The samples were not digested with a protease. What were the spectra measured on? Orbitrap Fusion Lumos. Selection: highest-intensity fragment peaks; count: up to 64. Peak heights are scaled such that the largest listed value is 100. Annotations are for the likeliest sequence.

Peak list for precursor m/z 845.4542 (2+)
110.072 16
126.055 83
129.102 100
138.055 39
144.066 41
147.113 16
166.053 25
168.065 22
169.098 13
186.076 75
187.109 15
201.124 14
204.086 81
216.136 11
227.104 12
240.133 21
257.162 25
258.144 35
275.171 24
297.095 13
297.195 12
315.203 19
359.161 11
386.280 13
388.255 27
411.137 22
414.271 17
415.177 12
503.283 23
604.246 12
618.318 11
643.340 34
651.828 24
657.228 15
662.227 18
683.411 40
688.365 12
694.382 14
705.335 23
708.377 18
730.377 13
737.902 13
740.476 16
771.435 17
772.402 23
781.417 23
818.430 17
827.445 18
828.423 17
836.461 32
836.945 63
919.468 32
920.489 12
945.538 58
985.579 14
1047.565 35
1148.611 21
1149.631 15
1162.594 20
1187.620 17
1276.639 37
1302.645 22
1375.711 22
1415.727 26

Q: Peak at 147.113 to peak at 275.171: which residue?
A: Measured gap 128.058 versus residue mass 128.059: a match to glutamine (Q).

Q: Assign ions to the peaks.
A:
  147.113 y_1
  275.171 y_2
  388.255 y_3
  503.283 y_4
  618.318 y_5
  705.335 y_6
  818.430 y_7
  919.468 y_8
  1047.565 y_9
  1162.594 y_10
  1276.639 y_11
  1375.711 y_12
  688.365 y_12++
  737.902 y_13++
  781.417 y_14++
  216.136 b_2
  315.203 b_3
  414.271 b_4
  643.340 b_6
  771.435 b_7
  985.579 b_9
  1187.620 b_11
  1302.645 b_12
  651.828 b_12++
  1415.727 b_13
  708.377 b_13++
  772.402 b_14++
  129.102 y_1-H2O
  257.162 y_2-H2O
  258.144 y_2-NH3
  297.195 b_3-H2O
  386.280 a_4
  836.461 p-H2O++
  836.945 p-NH3++
  169.098 int(SV-H2O)
  187.109 int(SV)
  201.124 int(LS)

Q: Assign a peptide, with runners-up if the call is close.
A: KSVVNDKTLSDDLQK
Reliability: confident

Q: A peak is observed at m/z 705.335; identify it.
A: m/z 705.335: y_6, the last 6 residues (SDDLQK), charge 1+.

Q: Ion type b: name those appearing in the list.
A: b2, b3, b4, b6, b7, b9, b11, b12, b13 and b14.

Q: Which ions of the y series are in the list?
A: y1, y2, y3, y4, y5, y6, y7, y8, y9, y10, y11, y12, y13 and y14.

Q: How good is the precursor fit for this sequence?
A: We calculate m/z 845.4545, so the error is -0.4 ppm.